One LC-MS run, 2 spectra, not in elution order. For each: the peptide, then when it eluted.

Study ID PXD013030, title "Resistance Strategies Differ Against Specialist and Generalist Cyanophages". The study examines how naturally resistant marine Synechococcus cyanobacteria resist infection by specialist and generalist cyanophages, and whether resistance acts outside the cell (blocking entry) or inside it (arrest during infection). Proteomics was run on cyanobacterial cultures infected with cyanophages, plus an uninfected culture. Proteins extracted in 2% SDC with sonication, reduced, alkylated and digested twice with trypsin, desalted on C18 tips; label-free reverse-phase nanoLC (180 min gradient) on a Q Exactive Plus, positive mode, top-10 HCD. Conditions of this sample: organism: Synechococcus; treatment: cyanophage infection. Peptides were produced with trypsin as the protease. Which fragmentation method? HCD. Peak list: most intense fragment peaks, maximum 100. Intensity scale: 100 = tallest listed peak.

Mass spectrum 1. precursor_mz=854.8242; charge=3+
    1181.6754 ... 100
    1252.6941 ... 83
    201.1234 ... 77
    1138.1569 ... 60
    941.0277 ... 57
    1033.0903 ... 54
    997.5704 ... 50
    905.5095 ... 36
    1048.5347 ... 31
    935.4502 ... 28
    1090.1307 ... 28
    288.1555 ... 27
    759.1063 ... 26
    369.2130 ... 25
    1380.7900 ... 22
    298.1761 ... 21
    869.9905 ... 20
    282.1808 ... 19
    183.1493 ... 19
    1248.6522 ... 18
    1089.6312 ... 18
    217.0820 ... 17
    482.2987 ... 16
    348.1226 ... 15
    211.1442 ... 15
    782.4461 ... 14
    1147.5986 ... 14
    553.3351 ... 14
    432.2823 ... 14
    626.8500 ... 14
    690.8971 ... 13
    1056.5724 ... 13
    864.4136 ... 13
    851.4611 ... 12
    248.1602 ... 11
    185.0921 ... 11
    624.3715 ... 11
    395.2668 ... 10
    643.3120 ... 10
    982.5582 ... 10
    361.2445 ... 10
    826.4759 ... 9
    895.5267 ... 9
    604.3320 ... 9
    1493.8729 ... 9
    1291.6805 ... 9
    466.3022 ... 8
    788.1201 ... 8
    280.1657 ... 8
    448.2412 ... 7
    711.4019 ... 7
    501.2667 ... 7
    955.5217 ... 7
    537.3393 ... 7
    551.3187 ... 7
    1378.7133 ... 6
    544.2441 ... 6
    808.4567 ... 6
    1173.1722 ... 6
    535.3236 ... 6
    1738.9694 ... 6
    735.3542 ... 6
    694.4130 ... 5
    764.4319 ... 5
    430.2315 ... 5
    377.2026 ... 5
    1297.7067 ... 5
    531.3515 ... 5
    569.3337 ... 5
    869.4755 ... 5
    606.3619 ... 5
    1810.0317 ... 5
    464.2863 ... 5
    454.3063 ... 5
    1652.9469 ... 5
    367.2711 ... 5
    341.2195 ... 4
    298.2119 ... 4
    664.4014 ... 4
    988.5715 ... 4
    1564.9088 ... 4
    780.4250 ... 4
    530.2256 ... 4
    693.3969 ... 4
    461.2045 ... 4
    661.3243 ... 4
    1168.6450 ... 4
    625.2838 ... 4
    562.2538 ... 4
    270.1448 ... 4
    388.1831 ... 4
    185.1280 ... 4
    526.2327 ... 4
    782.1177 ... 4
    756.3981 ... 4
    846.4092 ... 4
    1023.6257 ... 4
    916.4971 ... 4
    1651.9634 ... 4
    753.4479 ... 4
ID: TVSPLALAASSAIKPVTFNYVALTK
P(correct): 0.99
Marked peaks:
- 248.16: y2
- 361.24: y3
- 432.28: y4
- 531.35: y5
- 694.41: y6
- 808.46: y7
- 955.52: y8
- 1056.57: y9
- 1252.69: y11
- 626.85: y11 2+
- 1380.79: y12
- 690.90: y12 2+
- 1493.87: y13
- 1564.91: y14
- 826.48: y15 2+
- 1738.97: y16
- 869.99: y16 2+
- 905.51: y17 2+
- 941.03: y18 2+
- 997.57: y19 2+
- 1033.09: y20 2+
- 1089.63: y21 2+
- 1138.16: y22 2+
- 759.11: y22 3+
- 1181.68: y23 2+
- 788.12: y23 3+
- 201.12: b2
- 288.16: b3
- 569.33: b6
- 753.45: b8
- 988.57: y19-H2O 2+
- 270.14: b3-H2O
- 551.32: b6-H2O
- 664.40: b7-H2O
- 183.15: internal PL-CO
- 185.09: internal SP
- 185.13: internal LA
- 211.14: internal PL
- 280.17: internal SPL-H2O
- 282.18: internal PLA
- 298.18: internal SPL
- 298.21: internal LAL
- 369.21: internal SPLA
- 395.27: internal PLAL
- 466.30: internal PLALA
- 526.23: internal TFNY
- 537.34: internal PLALAA
- 1090.13: y21 2+ iso1
Recorded at 216.1 min

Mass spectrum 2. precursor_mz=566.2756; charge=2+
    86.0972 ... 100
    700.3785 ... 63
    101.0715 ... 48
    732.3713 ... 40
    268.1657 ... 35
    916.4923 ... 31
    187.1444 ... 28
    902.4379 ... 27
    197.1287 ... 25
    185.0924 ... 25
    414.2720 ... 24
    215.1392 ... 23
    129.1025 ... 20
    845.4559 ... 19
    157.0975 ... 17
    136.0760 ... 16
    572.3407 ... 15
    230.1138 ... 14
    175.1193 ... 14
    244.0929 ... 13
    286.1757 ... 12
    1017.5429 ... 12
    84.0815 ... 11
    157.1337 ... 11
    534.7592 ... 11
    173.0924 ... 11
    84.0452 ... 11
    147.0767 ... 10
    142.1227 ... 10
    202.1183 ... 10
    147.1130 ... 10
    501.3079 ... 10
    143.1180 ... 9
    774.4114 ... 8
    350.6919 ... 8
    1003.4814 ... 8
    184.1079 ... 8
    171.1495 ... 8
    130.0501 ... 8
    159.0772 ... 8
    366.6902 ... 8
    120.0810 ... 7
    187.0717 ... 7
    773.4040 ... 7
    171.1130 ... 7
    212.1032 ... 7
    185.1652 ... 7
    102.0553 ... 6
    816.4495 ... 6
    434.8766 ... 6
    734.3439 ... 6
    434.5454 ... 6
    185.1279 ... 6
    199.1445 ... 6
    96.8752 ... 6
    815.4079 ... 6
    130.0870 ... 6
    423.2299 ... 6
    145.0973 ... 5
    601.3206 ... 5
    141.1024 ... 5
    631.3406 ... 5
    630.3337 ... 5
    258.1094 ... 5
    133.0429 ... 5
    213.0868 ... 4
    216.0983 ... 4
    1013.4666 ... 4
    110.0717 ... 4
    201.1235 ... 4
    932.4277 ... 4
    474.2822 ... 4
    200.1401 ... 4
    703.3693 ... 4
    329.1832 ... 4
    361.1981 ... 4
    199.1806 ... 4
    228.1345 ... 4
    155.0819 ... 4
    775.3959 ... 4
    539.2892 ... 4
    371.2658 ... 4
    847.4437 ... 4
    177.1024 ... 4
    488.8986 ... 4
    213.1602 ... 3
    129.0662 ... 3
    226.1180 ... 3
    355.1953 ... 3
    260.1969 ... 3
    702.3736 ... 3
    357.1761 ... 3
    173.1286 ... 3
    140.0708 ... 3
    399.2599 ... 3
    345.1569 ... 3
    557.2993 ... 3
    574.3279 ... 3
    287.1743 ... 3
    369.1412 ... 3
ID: (cam)-ATSDPEIWR
P(correct): 0.85
Marked peaks:
- 175.12: y1
- 361.20: y2
- 474.28: y3
- 700.38: y5
- 350.69: y5 2+
- 815.41: y6
- 902.44: y7
- 1003.48: y8
- 129.07: b1
- 230.11: b2
- 212.10: b2-H2O
- 101.07: a1
- 202.12: a2
- 84.05: Imm-E-H2O
- 86.10: Imm-L/I
- 102.06: Imm-E
Recorded at 105.1 min